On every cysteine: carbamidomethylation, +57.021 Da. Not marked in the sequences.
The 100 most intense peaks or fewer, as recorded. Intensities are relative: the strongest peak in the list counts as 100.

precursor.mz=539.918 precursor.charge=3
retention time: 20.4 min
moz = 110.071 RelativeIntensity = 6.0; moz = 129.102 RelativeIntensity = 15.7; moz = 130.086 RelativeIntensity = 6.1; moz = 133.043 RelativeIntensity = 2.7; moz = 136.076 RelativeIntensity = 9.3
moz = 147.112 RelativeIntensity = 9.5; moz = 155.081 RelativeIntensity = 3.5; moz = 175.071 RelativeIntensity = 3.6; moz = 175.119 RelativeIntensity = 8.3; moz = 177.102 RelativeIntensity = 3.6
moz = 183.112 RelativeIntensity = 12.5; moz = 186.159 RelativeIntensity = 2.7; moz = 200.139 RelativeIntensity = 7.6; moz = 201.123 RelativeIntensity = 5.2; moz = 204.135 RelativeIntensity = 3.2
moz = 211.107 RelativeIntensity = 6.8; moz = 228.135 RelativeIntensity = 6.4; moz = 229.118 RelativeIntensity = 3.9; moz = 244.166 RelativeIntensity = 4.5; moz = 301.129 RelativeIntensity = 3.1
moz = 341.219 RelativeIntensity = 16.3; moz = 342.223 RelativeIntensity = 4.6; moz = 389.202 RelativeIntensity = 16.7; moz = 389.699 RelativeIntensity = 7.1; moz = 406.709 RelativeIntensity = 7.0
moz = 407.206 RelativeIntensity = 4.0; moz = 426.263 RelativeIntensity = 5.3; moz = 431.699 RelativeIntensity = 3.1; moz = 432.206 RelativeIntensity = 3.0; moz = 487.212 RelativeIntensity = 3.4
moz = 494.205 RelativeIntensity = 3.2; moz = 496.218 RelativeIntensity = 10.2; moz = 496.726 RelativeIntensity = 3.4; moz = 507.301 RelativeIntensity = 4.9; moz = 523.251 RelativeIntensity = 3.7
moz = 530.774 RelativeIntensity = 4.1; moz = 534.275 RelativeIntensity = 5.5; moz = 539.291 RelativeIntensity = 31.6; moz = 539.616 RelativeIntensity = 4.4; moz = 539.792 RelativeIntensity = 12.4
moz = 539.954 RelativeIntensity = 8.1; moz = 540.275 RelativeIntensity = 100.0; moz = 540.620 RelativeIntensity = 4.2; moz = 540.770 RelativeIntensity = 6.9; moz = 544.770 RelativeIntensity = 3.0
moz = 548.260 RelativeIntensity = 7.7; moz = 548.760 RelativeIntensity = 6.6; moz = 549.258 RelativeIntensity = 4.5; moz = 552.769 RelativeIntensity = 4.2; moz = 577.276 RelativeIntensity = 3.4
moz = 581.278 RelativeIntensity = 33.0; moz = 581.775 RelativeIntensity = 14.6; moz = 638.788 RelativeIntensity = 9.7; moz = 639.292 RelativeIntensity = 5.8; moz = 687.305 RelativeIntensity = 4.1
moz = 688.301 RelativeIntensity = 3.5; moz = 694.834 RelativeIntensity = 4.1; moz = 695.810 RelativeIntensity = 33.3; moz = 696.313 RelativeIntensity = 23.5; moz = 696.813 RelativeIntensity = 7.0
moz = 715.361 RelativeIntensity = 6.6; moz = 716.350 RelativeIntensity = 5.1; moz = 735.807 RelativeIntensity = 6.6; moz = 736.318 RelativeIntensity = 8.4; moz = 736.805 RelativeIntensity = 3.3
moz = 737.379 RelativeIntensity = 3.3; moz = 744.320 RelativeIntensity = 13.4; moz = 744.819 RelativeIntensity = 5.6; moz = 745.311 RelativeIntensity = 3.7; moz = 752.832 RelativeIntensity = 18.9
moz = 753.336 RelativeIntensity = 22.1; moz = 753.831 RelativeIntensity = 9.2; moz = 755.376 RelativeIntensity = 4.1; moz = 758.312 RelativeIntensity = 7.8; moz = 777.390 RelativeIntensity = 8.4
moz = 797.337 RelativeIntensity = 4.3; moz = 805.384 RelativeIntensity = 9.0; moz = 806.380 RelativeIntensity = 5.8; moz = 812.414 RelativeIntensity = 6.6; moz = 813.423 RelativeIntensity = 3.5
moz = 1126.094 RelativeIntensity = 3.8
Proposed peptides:
- LNNDGLEEARNCGR: 0.99
Mods: only the fixed ones; Intensity explained: 36%; Bonds covered: 8 of 13; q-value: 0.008; Protein match: Bisphosphoglycerate mutase (Bpgm, P15327); Species: Mus musculus
Fragment ions: 133.043 immonium C(cam), 175.119 y1, 200.139 a2, 211.107 b2-NH3, 228.135 b2, 431.699 y7 2+, 487.212 y8-H2O 2+, 496.218 y8 2+, 548.260 b10-NH3 2+, 548.760 b10-NH3 2+ iso1, 549.258 b10-NH3 2+ iso2, 552.769 y9 2+, 581.278 y10 2+, 581.775 y10 2+ iso1, 638.788 y11 2+, 639.292 y11 2+ iso1, 687.305 y12-NH3 2+, 695.810 y12 2+, 696.313 y12 2+ iso1, 696.813 y12 2+ iso2, 744.320 y13-NH3 2+, 744.819 y13-NH3 2+ iso1, 752.832 y13 2+, 753.336 y13 2+ iso1

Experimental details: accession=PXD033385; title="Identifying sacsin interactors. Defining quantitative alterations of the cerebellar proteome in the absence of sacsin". Organisms in this study: Homo sapiens and Mus musculus. Sample conditions: strain: C57BL/6; material: cerebellum; genotype: Sacs knockout; extract: whole tissue lysate (8 M urea); method: Orbitrap Exploris 480. The protease used was trypsin. Ion dissociation was performed by HCD.